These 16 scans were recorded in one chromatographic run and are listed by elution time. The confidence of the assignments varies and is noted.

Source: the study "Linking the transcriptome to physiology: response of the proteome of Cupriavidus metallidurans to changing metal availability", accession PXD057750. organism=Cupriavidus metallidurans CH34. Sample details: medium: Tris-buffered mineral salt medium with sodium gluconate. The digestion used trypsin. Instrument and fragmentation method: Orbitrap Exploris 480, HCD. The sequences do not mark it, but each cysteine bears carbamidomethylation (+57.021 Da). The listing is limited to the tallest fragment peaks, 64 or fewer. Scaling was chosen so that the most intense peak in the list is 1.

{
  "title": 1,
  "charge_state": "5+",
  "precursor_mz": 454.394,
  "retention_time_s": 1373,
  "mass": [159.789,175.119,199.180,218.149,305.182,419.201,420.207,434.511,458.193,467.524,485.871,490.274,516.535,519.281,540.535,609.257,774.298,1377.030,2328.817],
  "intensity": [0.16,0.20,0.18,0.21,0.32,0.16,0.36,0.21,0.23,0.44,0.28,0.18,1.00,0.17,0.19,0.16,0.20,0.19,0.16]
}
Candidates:
  DMHACHEHRPEM[Oxidation]AMVDSAK [0.50]
  DM[Oxidation]HACHEHRPEMAMVDSAK [0.40]
  something unlisted [0.10]
The fragments leave the site open.
Labelled peaks (first sequence):
218.149 y2
305.182 y3
420.207 y4
519.281 y5
467.524 b11+++
774.298 b12++
516.535 b12+++

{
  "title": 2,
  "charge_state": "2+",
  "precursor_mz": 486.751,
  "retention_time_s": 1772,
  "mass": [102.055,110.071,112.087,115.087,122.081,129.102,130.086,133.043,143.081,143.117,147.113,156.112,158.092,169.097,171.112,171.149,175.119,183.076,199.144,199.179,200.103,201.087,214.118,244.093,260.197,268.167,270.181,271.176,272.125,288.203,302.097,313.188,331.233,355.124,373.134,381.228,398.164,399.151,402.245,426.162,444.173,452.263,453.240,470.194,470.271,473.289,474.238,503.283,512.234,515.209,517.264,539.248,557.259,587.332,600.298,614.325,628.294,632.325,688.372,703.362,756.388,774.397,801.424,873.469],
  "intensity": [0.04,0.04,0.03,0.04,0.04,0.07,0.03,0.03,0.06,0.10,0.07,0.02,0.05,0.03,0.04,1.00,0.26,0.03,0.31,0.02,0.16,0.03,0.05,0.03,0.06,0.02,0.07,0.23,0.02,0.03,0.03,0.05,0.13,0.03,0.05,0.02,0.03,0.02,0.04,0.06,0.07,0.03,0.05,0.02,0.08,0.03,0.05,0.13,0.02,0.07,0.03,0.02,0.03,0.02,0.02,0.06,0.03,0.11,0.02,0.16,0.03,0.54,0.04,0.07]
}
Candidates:
  VVCPDVAGR [0.70]
  something unlisted [0.30]
Labelled peaks:
175.119 y1
402.245 y4
614.325 y6
199.144 b2
158.092 y1-NH3
171.149 a2
112.087 Imm-R-NH3
133.043 Imm-C(cam)

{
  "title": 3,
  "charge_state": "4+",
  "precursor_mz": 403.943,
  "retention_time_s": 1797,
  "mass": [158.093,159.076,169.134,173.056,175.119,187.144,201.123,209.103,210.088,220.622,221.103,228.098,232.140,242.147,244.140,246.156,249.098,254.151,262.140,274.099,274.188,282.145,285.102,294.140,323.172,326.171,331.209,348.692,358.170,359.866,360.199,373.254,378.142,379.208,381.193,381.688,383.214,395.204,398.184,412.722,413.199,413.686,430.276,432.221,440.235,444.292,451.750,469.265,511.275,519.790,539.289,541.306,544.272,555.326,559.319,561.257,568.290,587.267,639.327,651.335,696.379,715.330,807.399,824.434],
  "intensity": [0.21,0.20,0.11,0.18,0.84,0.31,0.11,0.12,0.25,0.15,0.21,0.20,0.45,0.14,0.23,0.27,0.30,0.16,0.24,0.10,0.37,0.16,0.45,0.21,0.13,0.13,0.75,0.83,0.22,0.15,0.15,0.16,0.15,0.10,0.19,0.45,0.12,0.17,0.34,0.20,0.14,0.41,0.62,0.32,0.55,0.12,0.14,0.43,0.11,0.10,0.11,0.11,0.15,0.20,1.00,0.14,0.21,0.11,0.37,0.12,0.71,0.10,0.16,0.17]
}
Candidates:
  M[Oxidation]HILGAMQGAM[Oxidation]GHAR [0.99]
Labelled peaks:
175.119 y1
246.156 y2
383.214 y3
440.235 y4
220.622 y4++
587.267 y5
294.140 y5++
715.330 y7
358.170 y7++
285.102 b2
398.184 b3
511.275 b4
568.290 b5
639.327 b6
158.093 y1-NH3
262.140 y5-CH4SO++
651.335 y7-CH4SO
326.171 y7-CH4SO++
413.686 y8-NH3++
221.103 b2-CH4SO
242.147 int(LGA)

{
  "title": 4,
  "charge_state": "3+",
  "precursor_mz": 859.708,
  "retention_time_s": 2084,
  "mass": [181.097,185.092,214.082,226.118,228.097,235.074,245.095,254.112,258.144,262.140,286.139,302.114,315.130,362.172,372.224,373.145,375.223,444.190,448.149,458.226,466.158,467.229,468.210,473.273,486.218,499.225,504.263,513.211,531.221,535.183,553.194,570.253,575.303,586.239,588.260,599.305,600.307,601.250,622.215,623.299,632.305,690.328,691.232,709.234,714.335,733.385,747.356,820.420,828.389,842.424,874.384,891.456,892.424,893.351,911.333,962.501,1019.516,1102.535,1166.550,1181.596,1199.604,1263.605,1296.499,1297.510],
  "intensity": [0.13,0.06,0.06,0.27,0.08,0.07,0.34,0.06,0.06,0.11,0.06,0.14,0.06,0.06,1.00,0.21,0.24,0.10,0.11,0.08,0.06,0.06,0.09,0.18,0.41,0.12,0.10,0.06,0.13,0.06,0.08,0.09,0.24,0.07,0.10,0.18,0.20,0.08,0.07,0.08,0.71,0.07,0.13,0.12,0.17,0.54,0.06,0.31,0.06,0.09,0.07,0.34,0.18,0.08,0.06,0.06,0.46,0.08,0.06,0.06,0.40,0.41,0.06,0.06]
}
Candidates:
  SSGSM[Oxidation]SSSPSSSGTAPM[Oxidation]GAASPYTPQK [0.90]
Labelled peaks:
372.224 y3
473.273 y4
733.385 y6
820.420 y7
891.456 y8
962.501 y9
1019.516 y10
1166.550 y11
1263.605 y12
632.305 y12++
466.158 b5
553.194 b6
911.333 b10
258.144 y2-NH3
1199.604 y12-CH4SO
600.307 y12-CH4SO++
623.299 y12-H2O++
214.082 b3-H2O
448.149 b5-H2O
535.183 b6-H2O
622.215 b7-H2O
1296.499 b15-H2O
185.092 int(SP)
226.118 int(PQ)
235.074 int(SM[Oxidation])
245.095 int(PM[Oxidation])
302.114 int(PM[Oxidation]G)
362.172 int(PYT)
444.190 int(PM[Oxidation]GAA)
531.221 int(PM[Oxidation]GAAS)
1297.510 b15-H2O isotope

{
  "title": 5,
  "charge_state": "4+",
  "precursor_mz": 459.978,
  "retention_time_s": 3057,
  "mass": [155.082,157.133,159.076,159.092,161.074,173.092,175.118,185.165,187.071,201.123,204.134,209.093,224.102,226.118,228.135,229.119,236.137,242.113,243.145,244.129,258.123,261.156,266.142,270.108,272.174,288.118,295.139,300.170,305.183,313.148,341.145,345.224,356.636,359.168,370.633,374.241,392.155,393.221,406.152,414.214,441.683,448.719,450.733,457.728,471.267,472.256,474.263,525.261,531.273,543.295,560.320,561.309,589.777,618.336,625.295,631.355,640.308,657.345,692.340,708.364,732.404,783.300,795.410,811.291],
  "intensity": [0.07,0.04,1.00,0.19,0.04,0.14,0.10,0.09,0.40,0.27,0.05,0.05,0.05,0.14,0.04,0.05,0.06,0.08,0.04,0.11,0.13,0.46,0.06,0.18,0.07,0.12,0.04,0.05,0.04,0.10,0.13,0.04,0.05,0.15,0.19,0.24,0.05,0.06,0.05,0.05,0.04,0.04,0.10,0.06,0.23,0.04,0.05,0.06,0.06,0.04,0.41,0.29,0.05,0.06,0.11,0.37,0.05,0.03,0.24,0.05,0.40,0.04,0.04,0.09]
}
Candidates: unknown
Part of the spectrum fits: DATAWLNK [z=2] - b2 187.071, y2 261.156, b3 288.118, y3 374.241, y4 560.320, y5 631.355, y6 732.404

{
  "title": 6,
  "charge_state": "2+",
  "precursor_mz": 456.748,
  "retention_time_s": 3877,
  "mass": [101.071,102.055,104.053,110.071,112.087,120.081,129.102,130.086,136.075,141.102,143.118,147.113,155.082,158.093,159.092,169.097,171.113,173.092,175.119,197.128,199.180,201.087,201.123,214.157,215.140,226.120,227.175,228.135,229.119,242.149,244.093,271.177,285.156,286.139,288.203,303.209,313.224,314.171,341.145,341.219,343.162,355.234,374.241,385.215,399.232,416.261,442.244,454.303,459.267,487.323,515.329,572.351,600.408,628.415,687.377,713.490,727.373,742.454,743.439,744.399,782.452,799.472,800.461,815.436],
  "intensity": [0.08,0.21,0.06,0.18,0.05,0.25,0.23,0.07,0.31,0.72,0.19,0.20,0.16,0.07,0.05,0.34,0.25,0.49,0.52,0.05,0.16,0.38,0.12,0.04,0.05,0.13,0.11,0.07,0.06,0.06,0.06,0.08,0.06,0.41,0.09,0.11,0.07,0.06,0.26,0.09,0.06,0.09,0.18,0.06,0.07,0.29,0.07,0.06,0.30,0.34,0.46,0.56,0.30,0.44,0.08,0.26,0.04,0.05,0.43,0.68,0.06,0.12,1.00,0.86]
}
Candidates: no reliable match
Part of the spectrum fits: AEIILAGVK [z=2] - y1 147.113, b2 201.087, b3 314.171, y4 374.241, y5 487.323, y6 600.408, y7 713.490

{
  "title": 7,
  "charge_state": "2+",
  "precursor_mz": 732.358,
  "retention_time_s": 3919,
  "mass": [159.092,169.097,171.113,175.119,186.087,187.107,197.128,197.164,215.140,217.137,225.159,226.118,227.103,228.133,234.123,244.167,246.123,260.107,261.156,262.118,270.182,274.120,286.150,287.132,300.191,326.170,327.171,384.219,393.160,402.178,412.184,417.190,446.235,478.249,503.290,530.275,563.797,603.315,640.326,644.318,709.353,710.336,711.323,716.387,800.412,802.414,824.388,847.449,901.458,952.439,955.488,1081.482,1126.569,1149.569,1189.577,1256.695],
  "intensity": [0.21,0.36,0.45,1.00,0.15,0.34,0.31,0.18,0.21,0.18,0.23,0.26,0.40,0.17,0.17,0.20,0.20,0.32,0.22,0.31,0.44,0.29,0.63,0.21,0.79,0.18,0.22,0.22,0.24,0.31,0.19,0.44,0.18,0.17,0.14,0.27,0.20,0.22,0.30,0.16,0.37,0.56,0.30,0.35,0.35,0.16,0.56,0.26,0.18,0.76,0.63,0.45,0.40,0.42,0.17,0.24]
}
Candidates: no reliable match

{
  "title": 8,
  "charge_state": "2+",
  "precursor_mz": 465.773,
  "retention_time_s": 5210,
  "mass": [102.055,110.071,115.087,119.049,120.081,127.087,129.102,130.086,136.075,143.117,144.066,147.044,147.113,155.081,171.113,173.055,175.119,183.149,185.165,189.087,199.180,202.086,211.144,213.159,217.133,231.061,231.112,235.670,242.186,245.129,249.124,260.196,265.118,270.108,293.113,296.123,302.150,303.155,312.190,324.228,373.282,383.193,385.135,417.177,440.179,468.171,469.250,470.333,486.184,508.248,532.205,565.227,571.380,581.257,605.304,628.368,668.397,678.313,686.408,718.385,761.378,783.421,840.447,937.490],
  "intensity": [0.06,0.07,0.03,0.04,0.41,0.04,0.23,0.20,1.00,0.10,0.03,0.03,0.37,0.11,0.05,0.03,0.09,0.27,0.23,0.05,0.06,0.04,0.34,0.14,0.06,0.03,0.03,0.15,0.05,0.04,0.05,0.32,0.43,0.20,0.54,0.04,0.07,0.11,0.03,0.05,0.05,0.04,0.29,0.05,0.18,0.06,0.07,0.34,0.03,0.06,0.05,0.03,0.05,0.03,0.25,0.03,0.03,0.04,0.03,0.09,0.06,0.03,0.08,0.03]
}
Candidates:
  LVLPFGER [0.60]
  something unlisted [0.40]
Labelled peaks:
175.119 y1
508.248 y4
605.304 y5
303.155 y5++
718.385 y6
213.159 b2
185.165 a2
102.055 Imm-E
120.081 Imm-F

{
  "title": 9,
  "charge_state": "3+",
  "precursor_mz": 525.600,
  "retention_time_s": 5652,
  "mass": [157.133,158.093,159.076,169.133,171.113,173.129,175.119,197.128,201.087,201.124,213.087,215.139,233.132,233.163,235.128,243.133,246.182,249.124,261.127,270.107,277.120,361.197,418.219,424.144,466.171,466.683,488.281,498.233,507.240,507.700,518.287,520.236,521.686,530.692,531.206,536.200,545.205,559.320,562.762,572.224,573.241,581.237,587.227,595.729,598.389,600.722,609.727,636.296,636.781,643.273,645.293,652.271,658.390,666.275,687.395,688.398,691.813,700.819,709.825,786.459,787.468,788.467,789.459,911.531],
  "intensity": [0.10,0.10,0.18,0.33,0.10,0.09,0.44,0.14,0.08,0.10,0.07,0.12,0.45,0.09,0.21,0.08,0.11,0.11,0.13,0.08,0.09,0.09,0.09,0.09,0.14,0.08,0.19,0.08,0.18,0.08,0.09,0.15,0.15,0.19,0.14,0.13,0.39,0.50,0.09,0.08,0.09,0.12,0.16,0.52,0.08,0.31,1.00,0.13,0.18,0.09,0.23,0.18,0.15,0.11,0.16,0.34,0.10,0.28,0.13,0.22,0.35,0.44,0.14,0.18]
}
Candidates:
  EM[Oxidation]EIAAANAVAELAR [0.90]
Labelled peaks:
175.119 y1
488.281 y4
559.320 y5
658.390 y6
158.093 y1-NH3
213.087 b2-CH4SO
643.273 b6-H2O

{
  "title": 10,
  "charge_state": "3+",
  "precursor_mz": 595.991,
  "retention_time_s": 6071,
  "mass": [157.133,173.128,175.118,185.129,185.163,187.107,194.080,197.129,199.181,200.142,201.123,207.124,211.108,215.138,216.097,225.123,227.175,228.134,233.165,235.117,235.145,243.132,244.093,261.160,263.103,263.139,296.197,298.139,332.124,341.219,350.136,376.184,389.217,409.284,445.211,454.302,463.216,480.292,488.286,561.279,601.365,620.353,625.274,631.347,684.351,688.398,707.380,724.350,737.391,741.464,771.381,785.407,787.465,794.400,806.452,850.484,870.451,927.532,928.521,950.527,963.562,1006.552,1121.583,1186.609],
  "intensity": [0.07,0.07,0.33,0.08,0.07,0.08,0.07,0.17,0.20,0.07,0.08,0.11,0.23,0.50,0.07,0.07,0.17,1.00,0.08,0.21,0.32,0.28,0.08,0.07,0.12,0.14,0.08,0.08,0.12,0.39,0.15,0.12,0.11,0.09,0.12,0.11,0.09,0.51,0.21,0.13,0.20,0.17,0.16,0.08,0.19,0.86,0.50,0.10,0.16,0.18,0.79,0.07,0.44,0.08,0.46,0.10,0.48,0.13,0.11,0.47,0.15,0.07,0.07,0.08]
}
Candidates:
  VQILFDSIVSGM[Oxidation]PHVK [0.99]
Labelled peaks:
480.292 y4
684.351 y6
771.381 y7
870.451 y8
228.134 b2
341.219 b3
454.302 b4
601.365 b5
620.353 y6-CH4SO
707.380 y7-CH4SO
806.452 y8-CH4SO
211.108 b2-NH3
200.142 a2
332.124 int(FDS-H2O)
350.136 int(FDS)
376.184 int(LFD)
463.216 int(LFDS)
Likely also present: ELYVSLVVDR [z=2] - y1 175.118, b2 243.132, y3 389.217, y4 488.286, y6 688.398, y7 787.465, y8 950.527

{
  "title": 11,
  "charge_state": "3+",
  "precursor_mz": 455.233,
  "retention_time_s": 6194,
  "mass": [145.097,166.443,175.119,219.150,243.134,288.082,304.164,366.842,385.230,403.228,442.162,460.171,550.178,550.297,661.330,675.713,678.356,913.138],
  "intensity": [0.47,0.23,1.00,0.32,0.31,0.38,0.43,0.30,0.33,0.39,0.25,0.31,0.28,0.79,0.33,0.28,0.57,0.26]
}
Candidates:
  TADGDLLQFVER [0.99]
Labelled peaks:
175.119 y1
304.164 y2
403.228 y3
550.297 y4
678.356 y5
460.171 b5
661.330 y5-NH3
442.162 b5-H2O
145.097 a2
288.082 int(DGD)

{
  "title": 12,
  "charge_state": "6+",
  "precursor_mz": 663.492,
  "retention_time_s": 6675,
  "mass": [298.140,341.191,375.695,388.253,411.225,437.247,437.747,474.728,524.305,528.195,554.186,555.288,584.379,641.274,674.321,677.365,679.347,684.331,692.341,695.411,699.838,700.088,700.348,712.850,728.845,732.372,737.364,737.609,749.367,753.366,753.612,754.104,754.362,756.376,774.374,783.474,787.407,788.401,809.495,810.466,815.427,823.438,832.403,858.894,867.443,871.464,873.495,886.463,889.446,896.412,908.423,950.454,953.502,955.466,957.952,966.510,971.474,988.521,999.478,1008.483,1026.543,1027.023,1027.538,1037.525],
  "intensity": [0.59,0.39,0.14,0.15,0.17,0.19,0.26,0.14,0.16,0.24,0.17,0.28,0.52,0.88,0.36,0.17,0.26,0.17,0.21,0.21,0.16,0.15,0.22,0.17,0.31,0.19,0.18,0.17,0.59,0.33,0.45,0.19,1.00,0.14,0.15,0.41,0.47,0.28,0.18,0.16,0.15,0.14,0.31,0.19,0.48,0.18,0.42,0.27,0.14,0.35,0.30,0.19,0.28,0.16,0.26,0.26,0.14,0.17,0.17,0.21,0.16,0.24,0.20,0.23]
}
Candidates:
  LDDPEALLVVDGEDHGDAEMLPRPPVVTVM[Oxidation]GHVDHGK [0.90]
Labelled peaks:
341.191 y3
555.288 y5
692.341 y6
749.367 y7
896.412 y8
871.464 y16++
832.403 y23+++
641.274 b6
754.362 b7
867.443 b8
966.510 b9
298.140 int(PEA)
411.225 int(PEAL)
524.305 int(PEALL)

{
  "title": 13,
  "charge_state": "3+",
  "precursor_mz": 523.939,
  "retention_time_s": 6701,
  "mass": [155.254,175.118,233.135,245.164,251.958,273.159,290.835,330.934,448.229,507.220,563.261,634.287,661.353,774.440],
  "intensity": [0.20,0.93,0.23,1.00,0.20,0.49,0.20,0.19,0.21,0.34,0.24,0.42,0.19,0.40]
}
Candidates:
  LPQDLNAALADWSR [0.90]
Labelled peaks:
175.118 y1
448.229 y3
563.261 y4
634.287 y5

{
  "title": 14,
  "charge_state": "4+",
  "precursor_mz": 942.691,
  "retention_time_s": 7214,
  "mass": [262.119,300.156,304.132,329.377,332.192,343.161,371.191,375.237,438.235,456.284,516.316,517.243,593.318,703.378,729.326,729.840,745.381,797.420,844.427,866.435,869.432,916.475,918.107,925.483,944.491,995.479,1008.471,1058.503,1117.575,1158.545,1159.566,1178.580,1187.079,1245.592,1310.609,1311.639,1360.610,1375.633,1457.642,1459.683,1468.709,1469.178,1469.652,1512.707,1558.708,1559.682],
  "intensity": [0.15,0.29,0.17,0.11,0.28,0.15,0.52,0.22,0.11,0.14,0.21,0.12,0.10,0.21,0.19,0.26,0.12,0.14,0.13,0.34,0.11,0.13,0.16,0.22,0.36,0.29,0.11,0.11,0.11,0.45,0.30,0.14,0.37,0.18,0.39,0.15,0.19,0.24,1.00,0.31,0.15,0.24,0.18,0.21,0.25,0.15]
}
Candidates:
  AAIDLNFSSVMMDGSLKEDGKTPSDYEYNVDVTR [0.90]
Labelled peaks:
375.237 y3
703.378 y6
866.435 y7
995.479 y8
1158.545 y9
1360.610 y11
1457.642 y12
729.326 y12++
1558.708 y13
1058.503 y18++
1187.079 y21++
1375.633 y24++
1008.471 y27+++
371.191 b4
745.381 b7
1459.683 y26-H2O++
262.119 int(NF)
300.156 int(AID)
343.161 int(DLN)

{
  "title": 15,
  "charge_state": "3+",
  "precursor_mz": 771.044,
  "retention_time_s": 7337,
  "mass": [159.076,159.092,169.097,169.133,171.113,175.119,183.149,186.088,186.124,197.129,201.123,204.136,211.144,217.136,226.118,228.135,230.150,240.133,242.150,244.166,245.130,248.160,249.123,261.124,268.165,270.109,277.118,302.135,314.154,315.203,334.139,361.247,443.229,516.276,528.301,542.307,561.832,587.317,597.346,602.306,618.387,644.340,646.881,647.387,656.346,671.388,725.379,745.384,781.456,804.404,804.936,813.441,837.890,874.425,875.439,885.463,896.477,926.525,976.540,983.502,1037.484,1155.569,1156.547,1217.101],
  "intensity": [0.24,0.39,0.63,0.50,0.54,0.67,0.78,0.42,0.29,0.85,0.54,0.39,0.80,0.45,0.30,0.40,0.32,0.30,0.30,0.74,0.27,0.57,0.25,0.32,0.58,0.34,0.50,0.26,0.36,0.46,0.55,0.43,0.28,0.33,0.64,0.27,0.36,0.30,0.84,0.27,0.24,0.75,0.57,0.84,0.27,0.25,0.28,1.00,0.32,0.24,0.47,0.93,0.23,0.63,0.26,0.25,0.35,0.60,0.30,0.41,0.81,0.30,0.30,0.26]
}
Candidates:
  MLSIVPLM[Oxidation]AGGGMYETGAGGSAPK [0.35]
  M[Oxidation]LSIVPLMAGGGMYETGAGGSAPK [0.30]
  MLSIVPLMAGGGM[Oxidation]YETGAGGSAPK [0.25]
The fragments leave the site open.
Labelled peaks (first sequence):
244.166 y2
315.203 y3
516.276 y6
587.317 y7
644.340 y8
745.384 y9
874.425 y10
1037.484 y11
245.130 b2
314.154 b3-H2O
217.136 a2
186.088 int(AGG)

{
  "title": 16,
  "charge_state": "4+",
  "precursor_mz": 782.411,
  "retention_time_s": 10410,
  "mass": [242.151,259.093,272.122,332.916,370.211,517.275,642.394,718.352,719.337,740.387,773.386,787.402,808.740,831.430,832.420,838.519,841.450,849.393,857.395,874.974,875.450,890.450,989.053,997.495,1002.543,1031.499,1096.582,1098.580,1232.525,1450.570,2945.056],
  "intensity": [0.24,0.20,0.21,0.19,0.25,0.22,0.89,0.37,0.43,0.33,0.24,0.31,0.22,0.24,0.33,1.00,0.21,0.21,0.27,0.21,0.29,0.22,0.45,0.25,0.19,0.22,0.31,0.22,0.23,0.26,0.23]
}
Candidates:
  [Gln->pyro-Glu]-QVDPLNNTITVEAGVILQQLQEAAQTHGR [0.60]
  something unlisted [0.40]
Labelled peaks:
740.387 y7
997.495 y9
874.974 y16++